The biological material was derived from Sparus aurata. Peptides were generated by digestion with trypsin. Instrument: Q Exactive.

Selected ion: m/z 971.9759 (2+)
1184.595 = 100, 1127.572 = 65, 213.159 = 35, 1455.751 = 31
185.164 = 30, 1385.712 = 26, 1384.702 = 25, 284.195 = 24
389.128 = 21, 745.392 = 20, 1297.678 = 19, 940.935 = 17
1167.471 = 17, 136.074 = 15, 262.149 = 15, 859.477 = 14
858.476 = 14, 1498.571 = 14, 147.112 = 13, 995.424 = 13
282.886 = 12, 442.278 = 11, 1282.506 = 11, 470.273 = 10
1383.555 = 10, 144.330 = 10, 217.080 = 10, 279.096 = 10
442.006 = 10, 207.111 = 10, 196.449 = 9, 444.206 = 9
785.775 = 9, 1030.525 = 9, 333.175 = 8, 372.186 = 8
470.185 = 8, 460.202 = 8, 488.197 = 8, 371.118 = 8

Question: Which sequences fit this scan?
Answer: DSEGVASLGPGDLQQQVSR [0.99]

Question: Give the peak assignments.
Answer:
y2+: 262.15
y6+: 745.39
y7+: 858.48
y9+: 1030.53
y10+: 1127.57
y11+: 1184.60
y12+: 1297.68
y13+: 1384.70
y14+: 1455.75
b4+: 389.13
b5+: 488.20
b4-H2O+: 371.12
b5-H2O+: 470.19
a5+: 460.20
int SE: 217.08
y7+ isotope: 859.48
y13+ isotope: 1385.71
Probably mixed in: LVAYDTDGDGDFDVEDAK [z=2] - y1+ 147.11, b2+ 213.16, b3+ 284.20, y3+ 333.18, y9+ 995.42, y11+ 1167.47, y12+ 1282.51, y13+ 1383.56, y14+ 1498.57